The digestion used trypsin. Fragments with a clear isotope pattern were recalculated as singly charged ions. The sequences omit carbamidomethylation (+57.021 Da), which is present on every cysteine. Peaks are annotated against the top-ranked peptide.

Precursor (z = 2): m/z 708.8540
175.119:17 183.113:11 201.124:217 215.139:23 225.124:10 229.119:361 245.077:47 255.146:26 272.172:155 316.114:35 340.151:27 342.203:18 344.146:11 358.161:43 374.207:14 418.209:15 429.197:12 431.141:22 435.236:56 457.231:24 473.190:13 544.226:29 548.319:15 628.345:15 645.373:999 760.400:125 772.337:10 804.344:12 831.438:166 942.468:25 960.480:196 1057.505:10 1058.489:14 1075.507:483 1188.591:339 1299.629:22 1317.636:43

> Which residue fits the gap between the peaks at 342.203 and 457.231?
The gap equals 115.028 and corresponds to aspartate (D), which has a residue mass of 115.027.

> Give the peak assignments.
175.12 is y1; 201.12 is a2; 229.12 is b2; 245.08 is int. DE; 255.15 is y2-NH3; 272.17 is y2; 316.11 is int. DEA; 340.15 is int. EID-H2O; 342.20 is b3; 358.16 is int. EID; 374.21 is int. PLY; 418.21 is y3-NH3; 429.20 is int. IDEA; 431.14 is int. DEAD; 435.24 is y3; 457.23 is b4; 548.32 is y4; 628.35 is y5-NH3; 645.37 is y5; 760.40 is y6; 772.34 is b7; 831.44 is y7; 942.47 is y8-H2O; 960.48 is y8; 1057.51 is y9-H2O; 1058.49 is y9-NH3; 1075.51 is y9; 1188.59 is y10; 1299.63 is y11-H2O; 1317.64 is y11

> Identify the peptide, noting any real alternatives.
VEIDEADPLYPR
How sure: 99%

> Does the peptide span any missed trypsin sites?
No missed cleavages.

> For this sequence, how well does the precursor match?
Calculated m/z 708.8539 implies an error of +0.1 ppm.

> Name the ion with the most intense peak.
m/z 645.373 is y5: the last 5 residues (PLYPR), charge 1+.

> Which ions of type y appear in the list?
y1, y2, y3, y4, y5, y6, y7, y8, y9, y10 and y11.